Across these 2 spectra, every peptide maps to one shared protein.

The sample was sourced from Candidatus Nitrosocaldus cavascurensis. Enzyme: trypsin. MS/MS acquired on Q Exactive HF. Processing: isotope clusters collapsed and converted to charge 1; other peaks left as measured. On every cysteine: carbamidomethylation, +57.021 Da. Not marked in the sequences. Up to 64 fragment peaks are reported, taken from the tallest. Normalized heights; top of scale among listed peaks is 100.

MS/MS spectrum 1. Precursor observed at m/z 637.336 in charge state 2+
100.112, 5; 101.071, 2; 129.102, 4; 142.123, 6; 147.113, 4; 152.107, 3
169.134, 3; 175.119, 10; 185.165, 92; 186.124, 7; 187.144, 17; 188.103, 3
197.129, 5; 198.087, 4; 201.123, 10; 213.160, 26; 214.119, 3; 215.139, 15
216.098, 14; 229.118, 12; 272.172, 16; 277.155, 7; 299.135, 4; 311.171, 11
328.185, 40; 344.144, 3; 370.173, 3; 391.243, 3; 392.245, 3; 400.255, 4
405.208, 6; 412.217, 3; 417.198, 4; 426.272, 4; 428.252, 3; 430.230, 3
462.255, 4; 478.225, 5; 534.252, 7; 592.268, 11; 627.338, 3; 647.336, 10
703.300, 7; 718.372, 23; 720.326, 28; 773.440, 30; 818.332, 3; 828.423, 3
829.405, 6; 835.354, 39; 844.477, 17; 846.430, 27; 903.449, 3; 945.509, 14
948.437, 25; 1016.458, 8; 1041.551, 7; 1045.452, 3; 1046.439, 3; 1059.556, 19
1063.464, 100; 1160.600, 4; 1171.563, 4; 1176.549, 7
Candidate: LTNVQAIETER - probable
Fragment ions:
ion	m/z
Imm-Q	101.071
y_1	175.119
a_2	187.144
b_2-H2O	197.129
b_2	215.139
b_3-H2O	311.171
a_4	400.255
y_3	405.208
b_4	428.252
y_4	534.252
b_6	627.338
y_5	647.336
y_6	718.372
y_7-H2O	828.423
y_7-NH3	829.405
y_7	846.430
y_8	945.509
y_9	1059.556
y_10	1160.600

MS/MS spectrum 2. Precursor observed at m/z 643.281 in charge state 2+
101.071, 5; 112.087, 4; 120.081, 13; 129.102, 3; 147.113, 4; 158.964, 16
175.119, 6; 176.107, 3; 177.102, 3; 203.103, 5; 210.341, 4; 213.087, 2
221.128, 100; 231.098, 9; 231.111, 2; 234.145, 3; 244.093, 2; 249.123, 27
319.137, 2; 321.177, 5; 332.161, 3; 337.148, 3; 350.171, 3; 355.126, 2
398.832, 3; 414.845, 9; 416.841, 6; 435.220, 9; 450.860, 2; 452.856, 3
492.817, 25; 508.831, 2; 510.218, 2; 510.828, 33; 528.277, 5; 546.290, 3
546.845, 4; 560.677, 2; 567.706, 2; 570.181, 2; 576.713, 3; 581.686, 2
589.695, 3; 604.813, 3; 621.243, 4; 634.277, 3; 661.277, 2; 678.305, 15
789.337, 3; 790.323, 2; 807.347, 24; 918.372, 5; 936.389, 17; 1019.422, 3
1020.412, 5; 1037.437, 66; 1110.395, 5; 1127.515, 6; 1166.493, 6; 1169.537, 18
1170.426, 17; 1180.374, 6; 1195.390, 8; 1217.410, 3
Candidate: TFTEENENSSK - secure
Fragment ions:
ion	m/z
Imm-F	120.081
y_1-H2O	129.102
y_1	147.113
int. TE-CO	203.103
int. TE-H2O	213.087
a_2	221.128
int. TE	231.098
b_2-H2O	231.111
y_2	234.145
int. EN	244.093
b_2	249.123
y_3	321.177
b_3-H2O	332.161
b_3	350.171
y_4	435.220
y_9-H2O^2	510.218
parent-H2O^2	634.277
y_6-NH3	661.277
y_6	678.305
y_7-H2O	789.337
y_7-NH3	790.323
y_7	807.347
y_8-H2O	918.372
y_8	936.389
y_9-H2O	1019.422
y_9-NH3	1020.412
y_9	1037.437
y_10-H2O	1166.493

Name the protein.
Putative Surface associated S-layer protein (NCAV_0187, A0A2K5AP30).

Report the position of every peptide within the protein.
TFTEENENSSK (514-524), LTNVQAIETER (1050-1060).

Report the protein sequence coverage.
Together they cover 22 out of 1242 residues (2%).